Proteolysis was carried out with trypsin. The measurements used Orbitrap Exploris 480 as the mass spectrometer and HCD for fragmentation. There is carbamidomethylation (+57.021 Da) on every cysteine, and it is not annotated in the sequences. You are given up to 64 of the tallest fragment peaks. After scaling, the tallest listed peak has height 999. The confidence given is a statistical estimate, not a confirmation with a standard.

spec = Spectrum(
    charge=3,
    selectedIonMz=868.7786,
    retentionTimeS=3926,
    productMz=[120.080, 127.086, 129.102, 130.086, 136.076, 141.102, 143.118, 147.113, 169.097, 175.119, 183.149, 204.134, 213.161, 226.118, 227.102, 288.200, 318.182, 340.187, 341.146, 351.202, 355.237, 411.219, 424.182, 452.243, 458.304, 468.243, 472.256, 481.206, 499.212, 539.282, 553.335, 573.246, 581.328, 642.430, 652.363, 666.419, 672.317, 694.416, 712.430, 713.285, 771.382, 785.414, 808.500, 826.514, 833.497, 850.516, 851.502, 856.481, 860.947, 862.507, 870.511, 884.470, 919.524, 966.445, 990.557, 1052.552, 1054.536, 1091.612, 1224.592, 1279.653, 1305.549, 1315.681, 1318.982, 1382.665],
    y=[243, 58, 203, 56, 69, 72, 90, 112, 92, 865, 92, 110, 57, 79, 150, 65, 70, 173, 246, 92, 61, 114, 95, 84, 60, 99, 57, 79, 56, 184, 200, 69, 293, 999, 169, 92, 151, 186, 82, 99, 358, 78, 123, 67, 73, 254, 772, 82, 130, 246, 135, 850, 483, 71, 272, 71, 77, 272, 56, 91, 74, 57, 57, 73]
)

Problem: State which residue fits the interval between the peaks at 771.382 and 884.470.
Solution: The two peaks differ by 113.088; this matches leucine or isoleucine (L/I), residue mass 113.084.

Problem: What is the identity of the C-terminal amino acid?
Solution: K, lysine.

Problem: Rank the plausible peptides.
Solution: KADEEVVIPAGDTGMTAGPILSTFGK (0.99)

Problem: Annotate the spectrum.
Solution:
884.47 → b8
919.52 → y9
771.38 → b7
990.56 → y10
1091.61 → y11
341.15 → internal PAGD
862.51 → y8
120.08 → imm. F
129.10 → y1-H2O
539.28 → y5
652.36 → y6
672.32 → b6
860.95 → y18^2
147.11 → y1
204.13 → y2
351.20 → y3
1279.65 → y13
452.24 → y4
226.12 → internal PAG
1382.67 → b14
1052.55 → b10
573.25 → b5
130.09 → y1-NH3
1224.59 → b12
499.21 → internal PAGDTG